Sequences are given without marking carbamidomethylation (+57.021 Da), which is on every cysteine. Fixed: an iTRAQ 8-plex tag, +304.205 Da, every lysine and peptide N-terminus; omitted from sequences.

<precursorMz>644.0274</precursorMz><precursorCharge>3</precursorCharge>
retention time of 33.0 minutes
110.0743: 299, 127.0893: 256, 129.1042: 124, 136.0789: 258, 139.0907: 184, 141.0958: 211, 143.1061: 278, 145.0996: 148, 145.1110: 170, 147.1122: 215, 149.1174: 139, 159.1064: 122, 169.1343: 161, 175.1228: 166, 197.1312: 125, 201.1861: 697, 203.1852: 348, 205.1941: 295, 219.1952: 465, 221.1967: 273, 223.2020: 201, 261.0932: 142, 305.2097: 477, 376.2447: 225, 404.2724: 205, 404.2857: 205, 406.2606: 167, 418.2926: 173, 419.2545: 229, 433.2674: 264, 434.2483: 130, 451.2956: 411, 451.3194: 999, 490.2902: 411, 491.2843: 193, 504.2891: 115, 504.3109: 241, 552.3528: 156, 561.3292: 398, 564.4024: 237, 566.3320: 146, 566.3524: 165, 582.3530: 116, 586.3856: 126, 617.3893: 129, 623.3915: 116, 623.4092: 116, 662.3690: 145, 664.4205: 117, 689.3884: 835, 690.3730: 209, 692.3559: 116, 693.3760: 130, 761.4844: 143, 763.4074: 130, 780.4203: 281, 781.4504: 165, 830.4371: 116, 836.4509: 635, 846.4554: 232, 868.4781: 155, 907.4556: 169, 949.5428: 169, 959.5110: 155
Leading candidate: NAAQFLLSTNDK, 99%
Modifications: only the fixed ones; Calculated monoisotopic mass: 1929.0781 Da; Cleavages seen: 10 of 11; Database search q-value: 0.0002; Protein match: Serine/threonine-protein phosphatase 2A 55 kDa regulatory subunit B (PPP2R2D, A0ABI7ZTM5); Position in protein: 240-251; Observed mass: 1929.060 Da
Ion assignments: 419.2545 is b1; 451.3194 is y1; 490.2902 is b2; 491.2843 is y6^2; 561.3292 is b3; 566.3524 is y2; 662.3690 is y3-H2O; 689.3884 is b4; 781.4504 is y4; 836.4509 is b5; 868.4781 is y5; 949.5428 is b6

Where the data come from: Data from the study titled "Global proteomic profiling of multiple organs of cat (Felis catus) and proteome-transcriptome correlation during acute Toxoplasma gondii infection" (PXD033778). Species: Felis catus. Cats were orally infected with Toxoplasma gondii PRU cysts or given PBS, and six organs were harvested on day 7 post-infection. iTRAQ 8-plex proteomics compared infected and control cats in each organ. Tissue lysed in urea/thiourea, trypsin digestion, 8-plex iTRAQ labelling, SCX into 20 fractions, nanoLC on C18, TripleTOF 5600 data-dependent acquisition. Conditions of this sample: time: 7 days post-infection. Digestion of the proteins employed trypsin. Instrument: TripleTOF 5600.